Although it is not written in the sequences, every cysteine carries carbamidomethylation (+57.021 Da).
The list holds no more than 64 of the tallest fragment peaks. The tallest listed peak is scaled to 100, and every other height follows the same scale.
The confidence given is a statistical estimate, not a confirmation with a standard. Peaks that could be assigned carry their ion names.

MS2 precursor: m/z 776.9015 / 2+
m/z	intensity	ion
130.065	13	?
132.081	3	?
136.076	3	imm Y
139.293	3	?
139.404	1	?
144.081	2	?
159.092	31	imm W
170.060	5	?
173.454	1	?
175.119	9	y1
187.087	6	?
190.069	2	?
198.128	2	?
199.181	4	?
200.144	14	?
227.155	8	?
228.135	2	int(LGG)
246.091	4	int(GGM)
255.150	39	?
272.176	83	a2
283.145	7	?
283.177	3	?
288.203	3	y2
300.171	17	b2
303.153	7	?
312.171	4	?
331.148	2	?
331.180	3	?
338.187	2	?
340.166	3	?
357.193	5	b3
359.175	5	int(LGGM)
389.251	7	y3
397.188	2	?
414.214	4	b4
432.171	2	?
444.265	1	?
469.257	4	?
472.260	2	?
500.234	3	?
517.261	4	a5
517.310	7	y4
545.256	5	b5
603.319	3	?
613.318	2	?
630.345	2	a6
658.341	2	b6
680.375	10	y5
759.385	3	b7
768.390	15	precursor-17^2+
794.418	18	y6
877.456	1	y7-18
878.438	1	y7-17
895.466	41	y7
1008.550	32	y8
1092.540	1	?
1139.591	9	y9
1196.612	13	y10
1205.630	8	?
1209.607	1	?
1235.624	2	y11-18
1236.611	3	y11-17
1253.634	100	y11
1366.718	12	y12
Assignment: WLGGMLTNYQTIR, 99%
PTMs: none | Formula: C70H109N19O19S | Monoisotopic mass: 1551.7868 Da | Backbone bonds with an ion: 12 of 12 | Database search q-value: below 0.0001 | Taxon: Sulfurospirillum multivorans | Precursor neutral mass: 1551.788 Da | Order taken from the database: none

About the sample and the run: Organisms in this study: Sulfurospirillum multivorans and Sulfurospirillum cavolei NBRC 109482. The sample: material: cells; extract: crude extract, short SDS gel cleanup. Proteins were cut into peptides with trypsin. Note that the data were acquired on Orbitrap Fusion with HCD fragmentation.